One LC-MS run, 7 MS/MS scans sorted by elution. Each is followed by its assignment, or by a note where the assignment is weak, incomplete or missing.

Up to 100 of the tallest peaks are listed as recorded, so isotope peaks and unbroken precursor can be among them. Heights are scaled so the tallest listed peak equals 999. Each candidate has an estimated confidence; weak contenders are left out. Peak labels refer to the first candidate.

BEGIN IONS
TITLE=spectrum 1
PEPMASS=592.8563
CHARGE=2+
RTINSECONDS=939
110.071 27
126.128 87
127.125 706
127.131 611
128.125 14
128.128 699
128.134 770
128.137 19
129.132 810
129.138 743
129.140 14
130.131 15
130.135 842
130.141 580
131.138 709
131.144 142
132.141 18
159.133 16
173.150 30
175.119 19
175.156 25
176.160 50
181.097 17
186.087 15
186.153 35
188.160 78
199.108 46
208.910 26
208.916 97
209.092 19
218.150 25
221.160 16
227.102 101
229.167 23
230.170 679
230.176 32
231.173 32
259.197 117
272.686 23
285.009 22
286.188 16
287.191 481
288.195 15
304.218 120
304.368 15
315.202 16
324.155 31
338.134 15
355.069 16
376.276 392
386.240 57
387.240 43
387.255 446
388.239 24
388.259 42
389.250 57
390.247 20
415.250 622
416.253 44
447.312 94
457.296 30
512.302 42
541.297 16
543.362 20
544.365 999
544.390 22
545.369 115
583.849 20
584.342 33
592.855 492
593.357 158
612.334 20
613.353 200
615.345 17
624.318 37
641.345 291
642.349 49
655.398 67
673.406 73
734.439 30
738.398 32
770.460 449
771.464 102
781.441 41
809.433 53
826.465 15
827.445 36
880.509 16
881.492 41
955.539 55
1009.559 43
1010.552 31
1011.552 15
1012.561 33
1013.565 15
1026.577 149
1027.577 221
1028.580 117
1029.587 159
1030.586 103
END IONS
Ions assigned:
  376.276 y1 +K[TMT6plex]
  447.312 y2 +A
  544.365 y3 +P
  673.406 y4 +E
  770.460 y5 +P
  287.191 b1 +[TMT6plex]-G
  415.250 b2 +Q
  512.302 b3 +P
  641.345 b4 +E
  738.398 b5 +P
  809.433 b6 +A
  655.398 y4-H2O
  880.509 y6-H2O
  881.492 y6-NH3
  624.318 b4-NH3
  259.197 a1
  387.255 a2
  613.353 a4
  781.441 a6
  583.849 prec-H2O^2
  584.342 prec-NH3^2
  592.855 prec^2
  199.108 PE-CO internal
  209.092 PE-H2O internal
  227.102 PE internal
  324.155 PEP internal
  230.170 tag ion
  126.128 reporter
  127.125 reporter
  127.131 reporter
  128.125 reporter
  128.128 reporter
  128.134 reporter
  128.137 reporter
  129.132 reporter
  129.138 reporter
  129.140 reporter
  130.131 reporter
  130.135 reporter
  130.141 reporter
  131.138 reporter
  131.144 reporter
  132.141 reporter+i
  231.173 tag ion+i
  288.195 b1+i
  388.259 a2+i
  416.253 b2+i
  545.369 y3+i
  593.357 prec^2+i
  642.349 b4+i
  771.464 y5+i
Best hit: [TMT6plex]-GQPEPAK[TMT6plex]
Estimated confidence: 0.99
Mods: a TMT 6/10/11-plex tag on the N-terminus and a TMT 6/10/11-plex tag on K7
Chemical formula: C47[13C]8H91N11[15N]2O15
Theoretical neutral mass: 1183.6967 Da
Bonds covered: 6 of 6

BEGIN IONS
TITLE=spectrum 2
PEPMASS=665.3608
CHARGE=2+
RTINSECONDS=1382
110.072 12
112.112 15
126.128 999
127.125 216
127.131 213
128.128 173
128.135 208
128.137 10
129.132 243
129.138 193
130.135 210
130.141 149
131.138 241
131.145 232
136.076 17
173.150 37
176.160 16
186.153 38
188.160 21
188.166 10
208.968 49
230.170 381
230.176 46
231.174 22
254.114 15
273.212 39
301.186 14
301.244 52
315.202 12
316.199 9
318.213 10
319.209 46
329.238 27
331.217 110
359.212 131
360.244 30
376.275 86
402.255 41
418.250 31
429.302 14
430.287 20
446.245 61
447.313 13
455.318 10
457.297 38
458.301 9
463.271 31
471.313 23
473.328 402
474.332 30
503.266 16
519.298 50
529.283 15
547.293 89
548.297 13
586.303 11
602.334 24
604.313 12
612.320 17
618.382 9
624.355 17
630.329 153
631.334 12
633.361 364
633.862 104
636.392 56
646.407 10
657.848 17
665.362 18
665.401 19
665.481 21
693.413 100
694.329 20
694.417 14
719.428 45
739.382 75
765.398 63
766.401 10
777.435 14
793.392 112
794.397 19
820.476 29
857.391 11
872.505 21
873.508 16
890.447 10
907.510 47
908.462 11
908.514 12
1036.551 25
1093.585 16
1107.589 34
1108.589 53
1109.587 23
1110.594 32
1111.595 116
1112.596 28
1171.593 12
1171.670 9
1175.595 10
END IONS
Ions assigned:
  376.275 y1 +K[TMT6plex]
  473.328 y2 +P
  636.392 y3 +Y
  359.212 b1 +[TMT6plex]-E
  446.245 b2 +S
  547.293 b3 +T
  694.329 b4 +M[Oxidation]
  857.391 b5 +Y
  455.318 y2-H2O
  618.382 y3-H2O
  719.428 y4-CH4SO
  820.476 y5-CH4SO
  907.510 y6-CH4SO
  529.283 b3-H2O
  630.329 b4-CH4SO
  793.392 b5-CH4SO
  890.447 b6-CH4SO
  331.217 a1
  418.250 a2
  519.298 a3
  633.361 prec-CH4SO^2
  665.362 prec^2
  136.076 imm(Y)
  230.170 tag ion
  126.128 reporter
  127.125 reporter
  127.131 reporter
  128.128 reporter
  128.135 reporter
  128.137 reporter
  129.132 reporter
  129.138 reporter
  130.135 reporter
  130.141 reporter
  131.138 reporter
  131.145 reporter
  231.174 tag ion+i
  474.332 y2+i
  548.297 b3+i
  631.334 b4-CH4SO+i
  633.862 prec-CH4SO^2+i
  794.397 b5-CH4SO+i
  908.514 y6-CH4SO+i
Best hit: [TMT6plex]-ESTM[Oxidation]YPK[TMT6plex]
Estimated confidence: 0.99
Mods: a TMT 6/10/11-plex tag on the N-terminus, oxidation on M4 and a TMT 6/10/11-plex tag on K7
Chemical formula: C53[13C]8H98N10[15N]2O18S
Theoretical neutral mass: 1328.7052 Da
Bonds covered: 6 of 6

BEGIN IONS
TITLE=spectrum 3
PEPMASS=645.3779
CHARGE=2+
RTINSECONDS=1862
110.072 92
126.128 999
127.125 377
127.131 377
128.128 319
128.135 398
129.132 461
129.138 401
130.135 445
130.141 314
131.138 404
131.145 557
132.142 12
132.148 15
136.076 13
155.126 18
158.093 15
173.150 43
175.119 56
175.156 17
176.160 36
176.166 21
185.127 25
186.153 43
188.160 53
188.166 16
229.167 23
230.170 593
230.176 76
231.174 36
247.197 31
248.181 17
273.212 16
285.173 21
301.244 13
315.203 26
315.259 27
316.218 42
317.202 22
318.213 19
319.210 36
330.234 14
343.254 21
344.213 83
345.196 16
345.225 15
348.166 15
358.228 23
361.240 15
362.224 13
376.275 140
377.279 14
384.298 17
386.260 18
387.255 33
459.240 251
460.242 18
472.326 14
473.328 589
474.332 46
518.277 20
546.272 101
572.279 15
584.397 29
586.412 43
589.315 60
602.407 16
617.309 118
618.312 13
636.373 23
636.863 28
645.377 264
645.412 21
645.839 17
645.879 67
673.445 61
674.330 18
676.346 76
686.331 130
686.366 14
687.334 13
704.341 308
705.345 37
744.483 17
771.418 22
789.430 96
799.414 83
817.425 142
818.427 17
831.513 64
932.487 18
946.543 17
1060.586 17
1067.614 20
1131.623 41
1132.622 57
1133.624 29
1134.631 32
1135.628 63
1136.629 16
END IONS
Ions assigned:
  376.275 y1 +K[TMT6plex]
  473.328 y2 +P
  586.412 y3 +L
  673.445 y4 +S
  744.483 y5 +A
  831.513 y6 +S
  946.543 y7 +D
  344.213 b1 +[TMT6plex]-N
  459.240 b2 +D
  546.272 b3 +S
  617.309 b4 +A
  704.341 b5 +S
  817.425 b6 +L
  686.331 b5-H2O
  799.414 b6-H2O
  316.218 a1
  518.277 a3
  589.315 a4
  676.346 a5
  789.430 a6
  636.373 prec-H2O^2
  636.863 prec-NH3^2
  645.377 prec^2
  230.170 tag ion
  126.128 reporter
  127.125 reporter
  127.131 reporter
  128.128 reporter
  128.135 reporter
  129.132 reporter
  129.138 reporter
  130.135 reporter
  130.141 reporter
  131.138 reporter
  131.145 reporter
  132.142 reporter+i
  132.148 reporter+i
  231.174 tag ion+i
  377.279 y1+i
  460.242 b2+i
  474.332 y2+i
  618.312 b4+i
  645.879 prec^2+i
  687.334 b5-H2O+i
  705.345 b5+i
  818.427 b6+i
Best hit: [TMT6plex]-NDSASLPK[TMT6plex]
Estimated confidence: 0.99
Mods: a TMT 6/10/11-plex tag on the N-terminus and a TMT 6/10/11-plex tag on K8
Chemical formula: C50[13C]8H98N12[15N]2O18
Theoretical neutral mass: 1288.7393 Da
Bonds covered: 7 of 7

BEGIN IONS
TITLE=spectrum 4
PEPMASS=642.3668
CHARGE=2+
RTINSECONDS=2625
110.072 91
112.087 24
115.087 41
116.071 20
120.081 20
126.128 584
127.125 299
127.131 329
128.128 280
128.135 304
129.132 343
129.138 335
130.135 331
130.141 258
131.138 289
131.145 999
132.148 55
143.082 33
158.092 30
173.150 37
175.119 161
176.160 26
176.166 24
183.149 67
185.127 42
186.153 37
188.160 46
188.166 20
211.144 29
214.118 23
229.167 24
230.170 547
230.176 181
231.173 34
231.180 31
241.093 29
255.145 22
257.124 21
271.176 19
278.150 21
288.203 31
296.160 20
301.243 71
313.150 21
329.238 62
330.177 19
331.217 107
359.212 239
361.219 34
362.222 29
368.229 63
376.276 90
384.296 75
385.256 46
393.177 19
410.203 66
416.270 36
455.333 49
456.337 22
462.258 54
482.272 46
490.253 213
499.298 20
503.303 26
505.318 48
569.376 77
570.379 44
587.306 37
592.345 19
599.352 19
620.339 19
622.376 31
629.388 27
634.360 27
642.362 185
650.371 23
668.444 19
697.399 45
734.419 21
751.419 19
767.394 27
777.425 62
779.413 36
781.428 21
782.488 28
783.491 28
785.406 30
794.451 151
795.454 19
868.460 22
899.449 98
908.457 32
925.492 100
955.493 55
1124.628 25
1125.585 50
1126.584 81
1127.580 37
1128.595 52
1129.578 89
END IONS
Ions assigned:
  376.276 y1 +K[TMT6plex]
  505.318 y2 +E
  634.360 y3 +E
  781.428 y4 +F
  868.460 y5 +S
  955.493 y6 +S
  329.238 b1 +[TMT6plex]-V
  416.270 b2 +S
  503.303 b3 +S
  650.371 b4 +F
  779.413 b5 +E
  908.457 b6 +E
  301.243 a1
  622.376 a4
  751.419 a5
  642.362 prec^2
  120.081 imm(F)
  230.170 tag ion
  126.128 reporter
  127.125 reporter
  127.131 reporter
  128.128 reporter
  128.135 reporter
  129.132 reporter
  129.138 reporter
  130.135 reporter
  130.141 reporter
  131.138 reporter
  131.145 reporter
  132.148 reporter+i
  231.173 tag ion+i
Best hit: [TMT6plex]-VSSFEEK[TMT6plex]
Estimated confidence: 0.90
Mods: a TMT 6/10/11-plex tag on the N-terminus and a TMT 6/10/11-plex tag on K7
Chemical formula: C52[13C]8H96N10[15N]2O18
Theoretical neutral mass: 1282.7175 Da
Bonds covered: 6 of 6

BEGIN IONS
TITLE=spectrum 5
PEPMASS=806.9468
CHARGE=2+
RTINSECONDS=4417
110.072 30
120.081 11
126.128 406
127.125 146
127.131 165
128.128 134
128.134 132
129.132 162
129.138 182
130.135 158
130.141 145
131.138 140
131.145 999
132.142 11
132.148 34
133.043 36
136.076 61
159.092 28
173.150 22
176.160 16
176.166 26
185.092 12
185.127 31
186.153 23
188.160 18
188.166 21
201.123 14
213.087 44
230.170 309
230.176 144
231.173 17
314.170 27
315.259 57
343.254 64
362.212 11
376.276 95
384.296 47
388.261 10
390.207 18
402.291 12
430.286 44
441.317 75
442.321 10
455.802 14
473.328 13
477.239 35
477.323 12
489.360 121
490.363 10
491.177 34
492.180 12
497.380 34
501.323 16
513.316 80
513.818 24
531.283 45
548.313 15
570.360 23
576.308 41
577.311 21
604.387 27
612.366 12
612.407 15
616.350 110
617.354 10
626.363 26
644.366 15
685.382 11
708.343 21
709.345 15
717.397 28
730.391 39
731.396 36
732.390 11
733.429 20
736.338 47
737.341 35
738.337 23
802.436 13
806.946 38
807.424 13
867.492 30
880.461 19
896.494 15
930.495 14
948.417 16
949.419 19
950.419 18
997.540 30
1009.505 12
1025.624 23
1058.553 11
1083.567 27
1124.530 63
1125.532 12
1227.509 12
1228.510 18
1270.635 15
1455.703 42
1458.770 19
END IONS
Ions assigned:
  376.276 y1 +K[TMT6plex]
  489.360 y2 +L
  604.387 y3 +D
  733.429 y4 +E
  896.494 y5 +Y
  997.540 y6 +T
  1270.635 y9 +SAD
  343.254 b1 +[TMT6plex]-L
  430.286 b2 +S
  501.323 b3 +A
  616.350 b4 +D
  717.397 b5 +T
  880.461 b6 +Y
  1009.505 b7 +E
  1124.530 b8 +D
  315.259 a1
  402.291 a2
  473.328 a3
  806.946 prec^2
  136.076 imm(Y)
  230.170 tag ion
  126.128 reporter
  127.125 reporter
  127.131 reporter
  128.128 reporter
  128.134 reporter
  129.132 reporter
  129.138 reporter
  130.135 reporter
  130.141 reporter
  131.138 reporter
  131.145 reporter
  132.142 reporter+i
  132.148 reporter+i
  231.173 tag ion+i
  490.363 y2+i
  617.354 b4+i
  1125.532 b8+i
Best hit: [TMT6plex]-LSADTYEDLK[TMT6plex]
Estimated confidence: 0.99
Mods: a TMT 6/10/11-plex tag on the N-terminus and a TMT 6/10/11-plex tag on K10
Chemical formula: C66[13C]8H119N13[15N]2O24
Theoretical neutral mass: 1611.8761 Da
Bonds covered: 9 of 9

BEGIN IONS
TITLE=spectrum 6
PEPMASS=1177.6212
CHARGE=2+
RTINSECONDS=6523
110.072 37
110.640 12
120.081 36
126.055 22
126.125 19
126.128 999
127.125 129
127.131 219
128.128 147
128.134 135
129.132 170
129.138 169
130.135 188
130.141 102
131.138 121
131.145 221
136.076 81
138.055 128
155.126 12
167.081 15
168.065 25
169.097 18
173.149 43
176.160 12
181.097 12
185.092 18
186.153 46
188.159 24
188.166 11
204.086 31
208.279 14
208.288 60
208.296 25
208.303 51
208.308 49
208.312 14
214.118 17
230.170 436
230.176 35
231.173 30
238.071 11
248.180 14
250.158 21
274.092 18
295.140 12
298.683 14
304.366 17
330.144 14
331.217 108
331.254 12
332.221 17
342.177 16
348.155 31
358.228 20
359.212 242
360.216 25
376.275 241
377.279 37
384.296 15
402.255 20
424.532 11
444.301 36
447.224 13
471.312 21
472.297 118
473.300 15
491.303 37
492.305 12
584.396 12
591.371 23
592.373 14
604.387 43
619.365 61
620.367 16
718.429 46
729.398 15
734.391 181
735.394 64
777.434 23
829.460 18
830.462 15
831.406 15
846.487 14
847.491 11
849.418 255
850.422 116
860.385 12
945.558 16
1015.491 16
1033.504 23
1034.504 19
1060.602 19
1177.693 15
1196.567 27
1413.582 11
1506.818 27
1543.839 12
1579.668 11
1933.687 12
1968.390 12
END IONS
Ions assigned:
  376.275 y1 +K[TMT6plex]
  491.303 y2 +D
  604.387 y3 +L
  718.429 y4 +N
  846.487 y5 +Q
  945.558 y6 +V
  359.212 b1 +[TMT6plex]-E
  472.297 b2 +L
  619.365 b3 +F
  734.391 b4 +D
  849.418 b5 +D
  1033.504 b7 +PS
  1196.567 b8 +Y
  829.460 y5-NH3
  831.406 b5-H2O
  1015.491 b7-H2O
  331.217 a1
  444.301 a2
  591.371 a3
  167.081 PS-H2O internal
  185.092 PS internal
  214.118 VN internal
  330.144 PSY-H2O internal
  342.177 NVQ internal
  348.155 PSY internal
  447.224 PSYV internal
  120.081 imm(F)
  136.076 imm(Y)
  230.170 tag ion
  126.125 reporter
  126.128 reporter
  127.125 reporter
  127.131 reporter
  128.128 reporter
  128.134 reporter
  129.132 reporter
  129.138 reporter
  130.135 reporter
  130.141 reporter
  131.138 reporter
  131.145 reporter
  231.173 tag ion+i
  332.221 a1+i
  360.216 b1+i
  377.279 y1+i
  473.300 b2+i
  492.305 y2+i
  592.373 a3+i
  620.367 b3+i
  735.394 b4+i
  830.462 y5-NH3+i
  847.491 y5+i
  850.422 b5+i
  1034.504 b7+i
Best hit: [TMT6plex]-ELFDDPSYVNVQNLDK[TMT6plex]
Estimated confidence: 0.99
Mods: a TMT 6/10/11-plex tag on the N-terminus and a TMT 6/10/11-plex tag on K16
Chemical formula: C100[13C]8H166N22[15N]2O34
Theoretical neutral mass: 2353.2207 Da
Bonds covered: 13 of 15

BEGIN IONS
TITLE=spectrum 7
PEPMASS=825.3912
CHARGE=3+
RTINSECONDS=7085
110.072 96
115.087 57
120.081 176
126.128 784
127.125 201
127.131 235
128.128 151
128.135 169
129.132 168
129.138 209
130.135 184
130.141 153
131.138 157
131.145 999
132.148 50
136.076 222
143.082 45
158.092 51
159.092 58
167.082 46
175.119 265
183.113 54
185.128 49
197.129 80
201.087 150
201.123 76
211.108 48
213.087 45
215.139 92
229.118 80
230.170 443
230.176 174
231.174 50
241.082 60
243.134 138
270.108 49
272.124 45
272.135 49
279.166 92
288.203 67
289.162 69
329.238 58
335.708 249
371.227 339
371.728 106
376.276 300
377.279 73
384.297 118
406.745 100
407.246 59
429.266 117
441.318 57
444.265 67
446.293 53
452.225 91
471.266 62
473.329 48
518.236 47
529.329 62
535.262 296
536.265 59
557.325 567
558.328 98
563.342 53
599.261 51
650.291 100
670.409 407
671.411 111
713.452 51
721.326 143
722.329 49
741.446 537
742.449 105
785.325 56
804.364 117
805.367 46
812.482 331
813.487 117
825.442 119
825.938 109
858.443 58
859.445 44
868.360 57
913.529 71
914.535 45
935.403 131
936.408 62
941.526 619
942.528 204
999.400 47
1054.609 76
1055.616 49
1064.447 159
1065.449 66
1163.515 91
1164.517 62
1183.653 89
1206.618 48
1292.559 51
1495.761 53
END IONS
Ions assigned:
  175.119 y1 +R
  289.162 y2 +N
  452.225 y3 +Y
  599.261 y4 +M[Oxidation]
  785.325 y6 +AD
  429.266 b2 +[TMT6plex]-AQ
  557.325 b3 +Q
  670.409 b4 +L
  741.446 b5 +A
  812.482 b6 +A
  941.526 b7 +E
  1054.609 b8 +L
  1183.653 b9 +E
  158.092 y1-NH3
  272.135 y2-NH3
  535.262 y4-CH4SO
  650.291 y5-CH4SO
  721.326 y6-CH4SO
  999.400 y8-CH4SO
  529.329 a3
  713.452 a5
  913.529 a7
  272.124 AAE internal
  136.076 imm(Y)
  230.170 tag ion
  126.128 reporter
  127.125 reporter
  127.131 reporter
  128.128 reporter
  128.135 reporter
  129.132 reporter
  129.138 reporter
  130.135 reporter
  130.141 reporter
  131.138 reporter
  131.145 reporter
  132.148 reporter+i
  231.174 tag ion+i
  536.265 y4-CH4SO+i
  558.328 b3+i
  671.411 b4+i
  722.329 y6-CH4SO+i
  742.449 b5+i
  813.487 b6+i
  914.535 a7+i
  942.528 b7+i
  1055.616 b8+i
Best hit: [TMT6plex]-AQQLAAELEVEM[Oxidation]MADM[Oxidation]YNR
Estimated confidence: 0.55
Runners-up: [TMT6plex]-AQQLAAELEVEMM[Oxidation]ADM[Oxidation]YNR (0.45)

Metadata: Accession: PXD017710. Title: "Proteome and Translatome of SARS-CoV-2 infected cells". Source organism: Homo sapiens. Experimental condition: run type: fraction series; material: cells; fraction: 3. The digest was prepared with trypsin. Spectra from Q Exactive HF, fragmentation method HCD.